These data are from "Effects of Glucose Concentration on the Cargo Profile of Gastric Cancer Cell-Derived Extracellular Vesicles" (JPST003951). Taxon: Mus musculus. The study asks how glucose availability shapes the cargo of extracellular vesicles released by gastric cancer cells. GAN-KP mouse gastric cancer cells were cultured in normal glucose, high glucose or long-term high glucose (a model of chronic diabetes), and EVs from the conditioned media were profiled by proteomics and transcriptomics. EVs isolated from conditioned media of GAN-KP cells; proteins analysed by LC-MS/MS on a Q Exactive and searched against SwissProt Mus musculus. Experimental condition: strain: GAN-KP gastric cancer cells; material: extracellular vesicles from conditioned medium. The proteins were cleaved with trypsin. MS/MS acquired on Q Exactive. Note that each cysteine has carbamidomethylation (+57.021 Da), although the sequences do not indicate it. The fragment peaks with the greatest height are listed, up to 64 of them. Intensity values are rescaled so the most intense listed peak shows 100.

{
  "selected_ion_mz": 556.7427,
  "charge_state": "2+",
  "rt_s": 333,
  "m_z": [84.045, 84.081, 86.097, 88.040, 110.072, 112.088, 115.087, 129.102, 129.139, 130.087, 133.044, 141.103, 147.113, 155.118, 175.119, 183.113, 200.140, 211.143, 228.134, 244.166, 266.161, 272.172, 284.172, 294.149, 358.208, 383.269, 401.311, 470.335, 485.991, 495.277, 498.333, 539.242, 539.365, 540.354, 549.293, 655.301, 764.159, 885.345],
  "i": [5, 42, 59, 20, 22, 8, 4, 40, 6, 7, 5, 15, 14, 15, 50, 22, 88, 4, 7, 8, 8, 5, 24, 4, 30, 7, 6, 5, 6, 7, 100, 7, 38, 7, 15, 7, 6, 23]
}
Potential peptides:
* NIDDCPNHK (prob. 99%)
PTMs: only the fixed ones
Error: -0.7 ppm
Bonds covered: 4 of 8
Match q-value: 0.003
Species: Mus musculus
Observed mass: 1111.471 Da
Peak assignments: 147.113 = y1, 284.172 = y2, 655.301 = y5, 885.345 = y7, 228.134 = b2, 129.102 = y1-H2O, 130.087 = y1-NH3, 266.161 = y2-H2O, 200.140 = a2, 84.081 = imm(K-NH3), 86.097 = imm(L/I), 88.040 = imm(D), 110.072 = imm(H), 133.044 = imm(C(cam))